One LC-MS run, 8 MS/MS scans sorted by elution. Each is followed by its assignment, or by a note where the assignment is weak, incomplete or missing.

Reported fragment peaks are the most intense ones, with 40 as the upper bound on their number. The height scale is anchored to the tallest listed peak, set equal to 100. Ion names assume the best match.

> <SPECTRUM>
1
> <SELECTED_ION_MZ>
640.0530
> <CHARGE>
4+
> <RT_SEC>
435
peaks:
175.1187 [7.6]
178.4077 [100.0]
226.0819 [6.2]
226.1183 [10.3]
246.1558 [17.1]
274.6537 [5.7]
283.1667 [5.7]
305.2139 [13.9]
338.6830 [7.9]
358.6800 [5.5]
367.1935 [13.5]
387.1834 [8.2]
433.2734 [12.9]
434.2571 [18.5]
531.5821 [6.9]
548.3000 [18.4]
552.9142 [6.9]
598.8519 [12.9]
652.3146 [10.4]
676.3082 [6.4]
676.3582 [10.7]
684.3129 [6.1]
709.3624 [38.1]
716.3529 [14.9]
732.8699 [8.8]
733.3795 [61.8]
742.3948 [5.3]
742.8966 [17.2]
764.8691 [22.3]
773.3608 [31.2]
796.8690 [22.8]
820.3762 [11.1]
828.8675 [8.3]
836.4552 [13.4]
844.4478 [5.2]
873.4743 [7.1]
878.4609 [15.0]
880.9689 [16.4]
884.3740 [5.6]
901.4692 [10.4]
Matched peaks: y1 +R (175.1187), y5 (676.3082), y6 +P (773.3608), y6(2+) (387.1834), y14(2+) (828.8675), y14(3+) (552.9142), b1 +[TMTpro]-E (434.2571), b2 +N (548.3000), b3 +Q (676.3582), b4 +G (733.3795), b6 +PA (901.4692), y6-CH4SO (709.3624), y14-CH4SO(2+) (796.8690), b4-NH3 (716.3529), a6 (873.4743), internal GPA (226.1183), whole tag (305.2139)
Candidate sequences:
1. [TMTpro]-ENQGPAPQGMIM[Dioxidation]GHPPQEM[Oxidation]R - 0.25
2. [TMTpro]-ENQGPAPQGM[Dioxidation]IMGHPPQEM[Oxidation]R - 0.10
The peaks do not settle the modification site.
Measured neutral mass: 2556.183 Da

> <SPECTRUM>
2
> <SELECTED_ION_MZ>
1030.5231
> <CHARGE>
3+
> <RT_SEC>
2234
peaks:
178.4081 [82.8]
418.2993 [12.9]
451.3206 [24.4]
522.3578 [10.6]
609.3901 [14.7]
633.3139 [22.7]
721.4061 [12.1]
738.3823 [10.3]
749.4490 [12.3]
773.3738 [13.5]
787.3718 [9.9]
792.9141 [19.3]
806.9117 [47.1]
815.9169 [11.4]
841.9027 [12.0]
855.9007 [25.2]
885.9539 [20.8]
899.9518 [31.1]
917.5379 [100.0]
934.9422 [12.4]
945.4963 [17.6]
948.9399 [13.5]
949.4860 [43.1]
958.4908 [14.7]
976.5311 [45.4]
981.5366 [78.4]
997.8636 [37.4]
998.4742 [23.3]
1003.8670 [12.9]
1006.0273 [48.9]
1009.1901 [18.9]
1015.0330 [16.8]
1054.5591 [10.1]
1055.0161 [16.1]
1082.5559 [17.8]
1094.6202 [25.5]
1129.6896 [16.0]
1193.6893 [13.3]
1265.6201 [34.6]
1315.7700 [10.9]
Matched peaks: y1 +K[TMTpro] (451.3206), y2 +A (522.3578), y3 +S (609.3901), y7 (981.5366), y8 +L (1094.6202), y9 +V (1193.6893), b1 +[TMTpro]-L (418.2993), b4 +SSE (721.4061), b6 +SH (945.4963), b7 +H (1082.5559), b12(2+) (787.3718), b13(2+) +H (855.9007), b14(2+) +W (948.9399), b15(2+) +V (998.4742), b16(2+) +L (1055.0161), y5-CH4SO (749.4490), y7-CH4SO (917.5379), y9-CH4SO (1129.6896), y10-CH4SO (1315.7700), b10-H3PO4 (1265.6201), b10-H3PO4(2+) (633.3139), b12-H3PO4(2+) (738.3823), b13-H3PO4(2+) (806.9117), b14-H3PO4(2+) (899.9518), b15-H3PO4(2+) (949.4860), b16-H3PO4(2+) (1006.0273), b17-H3PO4(2+) (1054.5591), parent-H3PO4(3+) (997.8636), parent-CH4SO(3+) (1009.1901)
Candidate sequences:
1. [TMTpro]-LSSESHHGGS[Phospho]PIHWVLPAGM[Oxidation]SAK[TMTpro] - 0.95
Precursor mass error: +0.8 ppm
Bonds covered: 12 of 22
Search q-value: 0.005
Organism: Homo sapiens
Measured neutral mass: 3088.547 Da

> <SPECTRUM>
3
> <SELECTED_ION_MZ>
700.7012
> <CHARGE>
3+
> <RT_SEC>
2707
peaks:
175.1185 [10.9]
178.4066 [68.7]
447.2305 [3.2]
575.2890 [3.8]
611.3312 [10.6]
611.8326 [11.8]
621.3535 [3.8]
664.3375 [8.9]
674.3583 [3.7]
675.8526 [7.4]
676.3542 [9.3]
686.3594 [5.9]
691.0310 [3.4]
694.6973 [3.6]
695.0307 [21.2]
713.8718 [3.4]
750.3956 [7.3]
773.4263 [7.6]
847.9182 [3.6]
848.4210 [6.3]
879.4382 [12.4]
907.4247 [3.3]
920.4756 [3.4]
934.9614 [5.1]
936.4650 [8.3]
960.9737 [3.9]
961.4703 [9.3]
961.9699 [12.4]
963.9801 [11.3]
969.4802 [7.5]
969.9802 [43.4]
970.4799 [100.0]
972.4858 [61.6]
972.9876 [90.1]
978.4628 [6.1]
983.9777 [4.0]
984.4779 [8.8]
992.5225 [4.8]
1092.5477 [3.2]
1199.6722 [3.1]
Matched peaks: y1 +R (175.1185), y4 +GQS (447.2305), y5 +Q (575.2890), y6 +V (674.3583), y7 +V (773.4263), y11(2+) (611.3312), y12(2+) +E (675.8526), y15(2+) +SQE (847.9182), b3 +[TMTpro]-TSQ (621.3535), b4 +E (750.3956), b5 +E (879.4382), b6 +L (992.5225), y8-NH3 (907.4247), y9-NH3 (978.4628), parent-H2O(3+) (694.6973), parent-NH3(3+) (695.0307), y11(2+)+i (611.8326), y12(2+)+i (676.3542), y15(2+)+i (848.4210)
Candidate sequences:
1. [TMTpro]-TSQEELLAEVVQGQSR + a sodium ion in place of a proton (+21.982 Da) (site open) - 0.90
Organism: Homo sapiens
Measured neutral mass: 2099.082 Da

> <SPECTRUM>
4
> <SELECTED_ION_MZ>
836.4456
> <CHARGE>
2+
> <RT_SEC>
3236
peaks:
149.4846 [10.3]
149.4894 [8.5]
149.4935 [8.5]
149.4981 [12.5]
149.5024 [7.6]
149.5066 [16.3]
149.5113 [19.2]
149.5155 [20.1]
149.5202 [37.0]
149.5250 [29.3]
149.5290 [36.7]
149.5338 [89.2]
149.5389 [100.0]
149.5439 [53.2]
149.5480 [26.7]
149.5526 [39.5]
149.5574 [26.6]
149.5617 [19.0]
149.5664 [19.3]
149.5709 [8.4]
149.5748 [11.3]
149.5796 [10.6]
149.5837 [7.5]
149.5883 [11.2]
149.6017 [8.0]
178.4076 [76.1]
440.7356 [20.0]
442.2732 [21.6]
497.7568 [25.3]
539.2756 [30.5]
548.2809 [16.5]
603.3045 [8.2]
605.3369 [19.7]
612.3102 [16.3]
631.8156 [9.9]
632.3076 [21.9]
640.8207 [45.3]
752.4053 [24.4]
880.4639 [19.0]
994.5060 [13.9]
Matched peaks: b1 +[TMTpro]-H (442.2732), b2 +Y (605.3369), b3 +F (752.4053), b4 +Q (880.4639), b5 +N (994.5060), b5(2+) (497.7568), b6(2+) +T (548.2809), b7(2+) +Q (612.3102), b8(2+) +G (640.8207), b6-H2O(2+) (539.2756), b7-H2O(2+) (603.3045), b8-H2O(2+) (631.8156), b8-NH3(2+) (632.3076)
Candidate sequences:
1. [TMTpro]-HYFQNTQGLIF - 0.99
Precursor mass error: +1.5 ppm
Bonds covered: 8 of 10
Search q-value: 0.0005
Measured neutral mass: 1670.877 Da
Termini: one end was not made by the enzyme

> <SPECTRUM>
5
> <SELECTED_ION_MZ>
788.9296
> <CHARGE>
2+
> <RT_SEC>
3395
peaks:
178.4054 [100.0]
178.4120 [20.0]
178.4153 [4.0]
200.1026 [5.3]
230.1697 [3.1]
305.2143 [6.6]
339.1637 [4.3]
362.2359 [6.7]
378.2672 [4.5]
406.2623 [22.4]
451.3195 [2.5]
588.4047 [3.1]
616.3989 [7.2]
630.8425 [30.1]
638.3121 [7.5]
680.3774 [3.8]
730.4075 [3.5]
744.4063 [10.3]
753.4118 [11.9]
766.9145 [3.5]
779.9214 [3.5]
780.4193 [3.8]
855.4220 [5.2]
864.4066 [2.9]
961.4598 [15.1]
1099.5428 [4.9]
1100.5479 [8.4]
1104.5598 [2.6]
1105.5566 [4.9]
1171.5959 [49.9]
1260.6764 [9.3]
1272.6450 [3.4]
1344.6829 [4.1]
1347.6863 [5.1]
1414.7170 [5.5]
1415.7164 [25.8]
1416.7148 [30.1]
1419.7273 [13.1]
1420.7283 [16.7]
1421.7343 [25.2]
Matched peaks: y6 (638.3121), y8 +PE (864.4066), y9 +P (961.4598), y11 +PL (1171.5959), b1 +[TMTpro]-T (406.2623), b3 +PL (616.3989), b9 (1260.6764), y2-H2O (200.1026), a1 (378.2672), a3 (588.4047), parent-H2O(2+) (779.9214), parent-NH3(2+) (780.4193), whole tag (305.2143)
Candidate sequences:
1. [TMTpro]-TPLPPELADVQA, carrying a sodium ion in place of a proton (+21.982 Da) at an undetermined site - 0.40
Measured neutral mass: 1575.845 Da

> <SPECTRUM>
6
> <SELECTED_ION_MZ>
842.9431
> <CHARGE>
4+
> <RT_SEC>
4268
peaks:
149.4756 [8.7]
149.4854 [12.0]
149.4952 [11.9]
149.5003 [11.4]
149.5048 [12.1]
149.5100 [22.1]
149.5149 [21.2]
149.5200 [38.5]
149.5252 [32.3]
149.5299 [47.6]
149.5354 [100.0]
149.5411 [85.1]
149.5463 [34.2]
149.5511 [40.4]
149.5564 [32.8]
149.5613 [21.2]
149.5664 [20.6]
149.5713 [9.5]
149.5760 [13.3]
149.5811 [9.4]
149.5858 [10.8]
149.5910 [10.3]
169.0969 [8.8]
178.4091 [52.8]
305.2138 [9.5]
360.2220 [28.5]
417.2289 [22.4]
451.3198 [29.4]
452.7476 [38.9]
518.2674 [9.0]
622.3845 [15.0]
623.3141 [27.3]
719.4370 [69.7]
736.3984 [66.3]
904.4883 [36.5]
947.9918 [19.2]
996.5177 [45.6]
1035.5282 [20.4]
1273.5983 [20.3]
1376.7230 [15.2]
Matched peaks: y1 +K[TMTpro] (451.3198), y3 +GN (622.3845), y4 +P (719.4370), y4(2+) (360.2220), y16(2+) (947.9918), y17(2+) +P (996.5177), b3 +[TMTpro]-ASC[Carbamidomethyl] (623.3141), b4 +L (736.3984), b6 +PA (904.4883), b7 +M (1035.5282), b10 +LLD (1376.7230), whole tag (305.2138)
Candidate sequences:
1. [TMTpro]-ASC[Carbamidomethyl]LPAMLLDPPPGSHVIDAC[Carbamidomethyl]AAPGNK[TMTpro] at M+1 - 0.90
Bonds covered: 9 of 26
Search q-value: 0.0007
Organism: Homo sapiens
Measured neutral mass: 3367.743 Da (M+1 peak)

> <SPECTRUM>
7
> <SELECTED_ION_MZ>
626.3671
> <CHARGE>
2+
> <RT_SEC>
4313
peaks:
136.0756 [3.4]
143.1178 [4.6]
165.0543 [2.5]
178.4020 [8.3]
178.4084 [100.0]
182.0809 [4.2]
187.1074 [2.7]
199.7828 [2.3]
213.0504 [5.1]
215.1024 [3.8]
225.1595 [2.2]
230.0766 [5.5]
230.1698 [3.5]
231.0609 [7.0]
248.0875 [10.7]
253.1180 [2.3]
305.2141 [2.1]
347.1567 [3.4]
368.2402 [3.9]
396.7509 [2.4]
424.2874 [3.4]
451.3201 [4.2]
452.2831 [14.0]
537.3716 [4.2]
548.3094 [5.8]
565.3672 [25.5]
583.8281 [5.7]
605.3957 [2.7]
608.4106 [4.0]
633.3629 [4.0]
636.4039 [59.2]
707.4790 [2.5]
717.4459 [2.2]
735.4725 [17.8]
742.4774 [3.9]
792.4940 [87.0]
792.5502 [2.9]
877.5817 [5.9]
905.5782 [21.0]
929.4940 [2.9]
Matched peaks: y2 +DN (248.0875), y3 +V (347.1567), b1 +[TMTpro]-F (452.2831), b2 +L (565.3672), b3 +A (636.4039), b4 +V (735.4725), b5 +G (792.4940), b6 +L (905.5782), y2-H2O (230.0766), y2-NH3 (231.0609), a1 (424.2874), a2 (537.3716), a3 (608.4106), a4 (707.4790), a6 (877.5817), internal VD-CO (187.1074), internal VD (215.1024), whole tag (305.2141)
Candidate sequences:
1. [TMTpro]-FLAVGLVDN - 0.99
Precursor mass error: +0.1 ppm
Bonds covered: 7 of 8
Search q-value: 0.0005
Organism: Homo sapiens
Measured neutral mass: 1250.720 Da
Termini: one end was not made by the enzyme

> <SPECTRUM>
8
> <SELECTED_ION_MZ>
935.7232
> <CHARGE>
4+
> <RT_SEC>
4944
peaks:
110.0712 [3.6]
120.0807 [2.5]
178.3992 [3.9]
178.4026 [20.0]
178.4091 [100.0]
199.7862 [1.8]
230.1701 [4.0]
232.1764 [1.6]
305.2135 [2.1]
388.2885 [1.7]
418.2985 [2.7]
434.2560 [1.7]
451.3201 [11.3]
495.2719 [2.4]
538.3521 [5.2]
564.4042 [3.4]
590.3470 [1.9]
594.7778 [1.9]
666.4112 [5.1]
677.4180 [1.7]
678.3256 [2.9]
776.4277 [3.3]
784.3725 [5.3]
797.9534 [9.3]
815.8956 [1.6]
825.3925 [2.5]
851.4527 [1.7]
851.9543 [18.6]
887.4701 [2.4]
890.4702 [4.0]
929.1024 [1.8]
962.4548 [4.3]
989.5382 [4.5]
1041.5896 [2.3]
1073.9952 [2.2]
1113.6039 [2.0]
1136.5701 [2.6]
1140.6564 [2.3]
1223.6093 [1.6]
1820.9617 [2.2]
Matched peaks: y1 +K[TMTpro] (451.3201), y2 +L (564.4042), y12(2+) (797.9534), b1 +[TMTpro]-E (434.2560), b3 +ED (678.3256), b4 +F (825.3925), b5 +H (962.4548), b7(2+) +PE (594.7778), b11(2+) (815.8956), H immonium (110.0712), F immonium (120.0807), whole tag (305.2135)
Candidate sequences:
1. [TMTpro]-EEDFHPELESLDGDLDPGLPSTEDVILK[TMTpro] + a sodium ion in place of a proton (+21.982 Da) (site open) - 0.40
Measured neutral mass: 3738.864 Da

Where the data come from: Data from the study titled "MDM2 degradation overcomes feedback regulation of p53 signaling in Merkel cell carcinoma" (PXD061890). The sample comes from Homo sapiens. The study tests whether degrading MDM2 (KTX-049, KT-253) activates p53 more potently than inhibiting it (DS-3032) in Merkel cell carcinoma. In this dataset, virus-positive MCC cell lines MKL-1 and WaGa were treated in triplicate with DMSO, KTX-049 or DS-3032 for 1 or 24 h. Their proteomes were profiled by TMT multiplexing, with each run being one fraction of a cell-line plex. enzyme=trypsin. Spectra were acquired by HCD fragmentation; the instrument was Orbitrap Fusion Lumos.